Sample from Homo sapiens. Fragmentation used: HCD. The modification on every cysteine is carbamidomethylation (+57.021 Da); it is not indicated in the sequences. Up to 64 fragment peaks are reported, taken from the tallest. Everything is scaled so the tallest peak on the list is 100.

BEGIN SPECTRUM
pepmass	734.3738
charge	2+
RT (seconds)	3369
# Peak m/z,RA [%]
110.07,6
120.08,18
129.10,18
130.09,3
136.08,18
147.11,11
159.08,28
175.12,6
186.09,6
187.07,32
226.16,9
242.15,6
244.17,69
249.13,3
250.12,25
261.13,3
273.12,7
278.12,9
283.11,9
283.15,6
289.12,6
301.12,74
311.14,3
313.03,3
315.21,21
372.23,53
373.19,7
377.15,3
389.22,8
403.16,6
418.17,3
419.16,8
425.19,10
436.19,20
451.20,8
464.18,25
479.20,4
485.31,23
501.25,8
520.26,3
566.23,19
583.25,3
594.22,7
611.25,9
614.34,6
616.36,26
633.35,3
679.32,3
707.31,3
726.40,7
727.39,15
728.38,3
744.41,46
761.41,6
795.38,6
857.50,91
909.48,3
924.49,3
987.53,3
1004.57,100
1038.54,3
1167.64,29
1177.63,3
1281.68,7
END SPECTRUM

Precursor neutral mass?
It is 1466.733 Da, since (m/z − 1.00728) × 2 gives that value.

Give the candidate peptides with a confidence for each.
DANYFLQMIGAPK
Confidence in the match: very strong

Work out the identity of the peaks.
1004.57 y9, 857.50 y8, 301.12 b3, 244.17 y2, 372.23 y4, 744.41 y7, 187.07 b2, 1167.64 y10, 159.08 a2, 616.36 y6, 464.18 b4, 250.12 NY-CO internal, 485.31 y5, 315.21 y3, 436.19 a4, 120.08 imm. F, 129.10 y1-H2O, 136.08 imm. Y, 727.39 y7-NH3, 147.11 y1, 425.19 NYF internal, 226.16 y2-H2O, 283.11 b3-H2O, 278.12 NY internal, 611.25 b5, 389.22 FLQ internal, 273.12 a3, 594.22 b5-NH3, 373.19 LQM internal, 1281.68 y11, 186.09 AN internal, 242.15 LQ internal, 283.15 YF-CO internal, 707.31 b6-NH3, 130.09 y1-NH3, 520.26 FLQM internal, 583.25 a5, 311.14 YF internal